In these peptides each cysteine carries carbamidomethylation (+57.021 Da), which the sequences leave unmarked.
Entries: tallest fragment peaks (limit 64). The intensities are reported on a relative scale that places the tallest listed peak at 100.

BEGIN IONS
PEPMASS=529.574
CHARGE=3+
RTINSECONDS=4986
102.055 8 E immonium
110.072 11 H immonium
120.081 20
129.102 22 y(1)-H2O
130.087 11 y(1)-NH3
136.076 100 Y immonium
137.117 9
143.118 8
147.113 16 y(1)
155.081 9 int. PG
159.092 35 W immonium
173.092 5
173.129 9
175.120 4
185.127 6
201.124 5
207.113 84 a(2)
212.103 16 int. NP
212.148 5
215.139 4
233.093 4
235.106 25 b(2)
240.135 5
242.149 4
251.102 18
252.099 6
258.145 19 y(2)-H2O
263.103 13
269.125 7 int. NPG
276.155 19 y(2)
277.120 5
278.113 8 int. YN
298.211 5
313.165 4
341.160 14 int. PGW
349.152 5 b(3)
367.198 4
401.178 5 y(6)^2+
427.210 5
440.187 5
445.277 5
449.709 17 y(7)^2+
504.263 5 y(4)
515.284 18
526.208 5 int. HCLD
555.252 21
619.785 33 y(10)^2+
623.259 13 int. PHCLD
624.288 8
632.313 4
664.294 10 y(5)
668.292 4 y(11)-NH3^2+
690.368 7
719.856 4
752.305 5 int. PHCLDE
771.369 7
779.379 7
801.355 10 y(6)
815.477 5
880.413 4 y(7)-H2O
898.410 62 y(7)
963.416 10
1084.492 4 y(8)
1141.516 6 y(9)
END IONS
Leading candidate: AYNPGWPHCLDEK
Reliability: 99%
Chemical formula: C71H99N19O21S
Monoisotopic mass: 1585.6984 Da
Cleavages seen: 10 of 12
Species: Homo sapiens

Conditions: Sample: Homo sapiens. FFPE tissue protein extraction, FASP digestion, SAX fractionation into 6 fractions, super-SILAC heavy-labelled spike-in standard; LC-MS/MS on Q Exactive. Conditions of this sample: material: prostate tissue, FFPE radical prostatectomy; extract: whole cell protein extract, FASP digest; method: super-SILAC spike-in, SAX fractionation, Q Exactive. The peptides result from digestion with trypsin. Ion dissociation was performed by HCD.